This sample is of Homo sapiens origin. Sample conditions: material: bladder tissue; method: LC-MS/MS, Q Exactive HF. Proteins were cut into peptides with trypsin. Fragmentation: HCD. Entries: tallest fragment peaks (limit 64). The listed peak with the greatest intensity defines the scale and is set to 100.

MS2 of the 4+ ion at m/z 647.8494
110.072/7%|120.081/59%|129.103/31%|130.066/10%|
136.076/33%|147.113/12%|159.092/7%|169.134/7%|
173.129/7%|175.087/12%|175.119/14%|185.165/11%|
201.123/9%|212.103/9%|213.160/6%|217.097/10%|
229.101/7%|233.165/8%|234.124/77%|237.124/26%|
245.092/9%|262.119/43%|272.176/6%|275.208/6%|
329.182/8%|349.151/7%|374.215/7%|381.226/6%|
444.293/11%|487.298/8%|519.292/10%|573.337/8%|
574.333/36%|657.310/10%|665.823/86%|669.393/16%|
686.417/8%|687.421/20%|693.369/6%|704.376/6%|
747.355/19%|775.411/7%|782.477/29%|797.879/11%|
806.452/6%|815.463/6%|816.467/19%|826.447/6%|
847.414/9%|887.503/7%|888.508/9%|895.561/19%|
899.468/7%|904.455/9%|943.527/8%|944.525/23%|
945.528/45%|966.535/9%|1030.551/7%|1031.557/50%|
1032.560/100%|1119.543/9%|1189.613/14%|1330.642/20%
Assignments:
147.113,y1
275.208,y2
704.376,y5
775.411,y6
904.455,y7
1119.543,y9
1330.642,y11
665.823,y11^2
747.355,y12^2
797.879,y13^2
847.414,y14^2
669.393,b7
782.477,b8
895.561,b9
129.103,y1-H2O
657.310,y11-NH3^2
329.182,internal-KEA
136.076,imm Y
159.092,imm W
Peptide: VKEALAGLLVTYPNSQEAENWKK [near certain]
Mods: none | Chemical formula: C117H186N30O36 | Protein: Microtubule-actin cross-linking factor 1, isoforms 1/2/3/4/5 (MACF1, Q9UPN3) | Stretches of unproven order: V1-G7, P13-N14, S15-Q16, E19-W21
Likely also present: NFSGAELEGLVR, 2+, precursor 646.34. Ions: y1 175.119, b2 262.119, b3 349.151, y4 444.293, y5 573.337, y6 686.417, y7 815.463, y9 943.527, y10 1030.551